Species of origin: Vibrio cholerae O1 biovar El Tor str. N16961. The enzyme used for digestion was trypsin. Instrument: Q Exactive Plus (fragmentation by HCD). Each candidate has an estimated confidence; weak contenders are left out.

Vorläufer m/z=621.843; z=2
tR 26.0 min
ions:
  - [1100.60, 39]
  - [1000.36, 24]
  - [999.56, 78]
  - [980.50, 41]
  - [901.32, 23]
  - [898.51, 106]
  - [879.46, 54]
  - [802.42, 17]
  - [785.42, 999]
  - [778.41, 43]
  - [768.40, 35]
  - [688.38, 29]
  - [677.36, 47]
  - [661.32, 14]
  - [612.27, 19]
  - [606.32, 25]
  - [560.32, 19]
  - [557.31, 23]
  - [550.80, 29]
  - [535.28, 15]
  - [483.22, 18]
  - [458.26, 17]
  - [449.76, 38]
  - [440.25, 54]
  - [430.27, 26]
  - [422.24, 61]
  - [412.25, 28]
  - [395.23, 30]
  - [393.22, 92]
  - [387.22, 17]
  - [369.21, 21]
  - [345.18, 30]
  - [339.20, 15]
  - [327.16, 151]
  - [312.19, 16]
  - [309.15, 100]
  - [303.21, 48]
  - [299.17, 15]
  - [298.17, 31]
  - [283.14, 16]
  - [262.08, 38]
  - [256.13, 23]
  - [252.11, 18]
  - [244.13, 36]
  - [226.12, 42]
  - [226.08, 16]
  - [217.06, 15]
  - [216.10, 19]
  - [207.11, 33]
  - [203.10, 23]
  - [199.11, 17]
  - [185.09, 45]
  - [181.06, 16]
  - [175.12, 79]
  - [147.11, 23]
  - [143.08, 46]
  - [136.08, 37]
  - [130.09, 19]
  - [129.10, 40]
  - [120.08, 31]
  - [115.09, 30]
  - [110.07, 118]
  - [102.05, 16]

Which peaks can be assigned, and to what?
ion	m/z
y1	175.12
y2	303.21
y4	560.32
y5	688.38
y6	785.42
y6^2	393.22
y7	898.51
y7^2	449.76
y8	999.56
y9	1100.60
y9^2	550.80
b2	143.08
b3	244.13
b4	345.18
b5	458.26
y6-NH3	768.40
b3-H2O	226.12
b4-H2O	327.16
b5-H2O	440.25
a2	115.09
a5	430.27
internal TT-H2O	185.09
internal TT	203.10
internal TLP	312.19
internal LPQ	339.20
internal ATTL	387.22
internal PQQE	483.22
E immonium	102.05

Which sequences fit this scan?
  AATTLPQQEKR (prob. 99%)

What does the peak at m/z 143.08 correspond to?
m/z 143.08: b2, the first 2 residues (AA), charge 1+.

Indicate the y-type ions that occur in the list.
y1, y2, y4, y5, y6, y7, y8 and y9.

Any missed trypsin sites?
1, located after K10.